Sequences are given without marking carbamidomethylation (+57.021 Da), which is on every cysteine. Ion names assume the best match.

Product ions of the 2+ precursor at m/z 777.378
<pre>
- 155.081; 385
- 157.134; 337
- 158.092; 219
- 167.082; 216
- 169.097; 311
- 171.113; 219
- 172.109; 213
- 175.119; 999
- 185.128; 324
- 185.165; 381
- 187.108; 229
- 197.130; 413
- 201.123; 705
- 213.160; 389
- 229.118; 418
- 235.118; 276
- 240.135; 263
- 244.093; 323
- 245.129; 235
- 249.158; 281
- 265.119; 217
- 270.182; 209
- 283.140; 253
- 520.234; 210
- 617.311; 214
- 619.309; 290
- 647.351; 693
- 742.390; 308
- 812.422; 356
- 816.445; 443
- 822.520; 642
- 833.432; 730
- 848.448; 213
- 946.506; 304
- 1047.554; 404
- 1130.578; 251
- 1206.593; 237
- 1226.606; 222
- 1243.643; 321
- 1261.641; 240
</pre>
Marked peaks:
175.119	y1
647.351	y5
833.432	y6
946.506	y7
1047.554	y8
229.118	b2
158.092	y1-NH3
1261.641	y10-CH4SO
201.123	a2
Likeliest peptide: EVMM[+15.9949]TLWPFVER, high, 95%
Mods: oxidation on M4
Monoisotopic mass: 1552.7418 Da
Backbone bonds with an ion: 6 of 11
Protein match: Glutamate dehydrogenase (gdhA, Q1LD03)
Residues: 44-55
Species: Cupriavidus metallidurans
Residues the ladder does not order: E1-V2, M3-M4, P8-E11

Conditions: This one is from Cupriavidus metallidurans CH34. The sample: medium: Tris-buffered mineral salt medium with sodium gluconate. The proteins underwent trypsin digestion. The instrument in this experiment was Orbitrap Exploris 480; ions were fragmented by HCD.